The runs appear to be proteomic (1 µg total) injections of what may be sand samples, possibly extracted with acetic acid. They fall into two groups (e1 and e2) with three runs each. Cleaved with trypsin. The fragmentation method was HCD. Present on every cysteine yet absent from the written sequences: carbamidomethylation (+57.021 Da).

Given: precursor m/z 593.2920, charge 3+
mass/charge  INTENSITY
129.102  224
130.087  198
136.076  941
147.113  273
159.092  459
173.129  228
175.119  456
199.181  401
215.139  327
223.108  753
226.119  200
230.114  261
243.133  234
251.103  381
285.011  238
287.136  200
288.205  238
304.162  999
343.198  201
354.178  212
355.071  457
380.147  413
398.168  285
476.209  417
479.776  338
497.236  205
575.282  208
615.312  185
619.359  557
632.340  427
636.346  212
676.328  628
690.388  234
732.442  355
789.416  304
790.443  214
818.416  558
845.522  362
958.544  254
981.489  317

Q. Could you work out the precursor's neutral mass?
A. 1776.854 Da, from (m/z − 1.00728) × 3.

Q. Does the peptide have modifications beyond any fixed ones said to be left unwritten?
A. Yes (deamidation on N14).

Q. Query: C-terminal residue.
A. Arginine, R.

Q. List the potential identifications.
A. SYELPDGQVITVGN(deam)ER
Probability correct: 99%

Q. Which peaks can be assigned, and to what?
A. 175.119 = y1 +R, 304.162 = y2 +E, 476.209 = y4 +GN(deam), 575.282 = y5 +V, 676.328 = y6 +T, 789.416 = y7 +I, 251.103 = b2 +SY, 380.147 = b3 +E, 287.136 = y2-NH3, 223.108 = a2, 398.168 = PDGQ internal, 497.236 = PDGQV internal, 136.076 = imm. Y

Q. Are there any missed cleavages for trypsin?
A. None were missed.

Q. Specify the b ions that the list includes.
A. b2 and b3.

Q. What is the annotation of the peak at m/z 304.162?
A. The identity of the m/z 304.162 peak is y2: the last 2 residues (ER), charge 1+.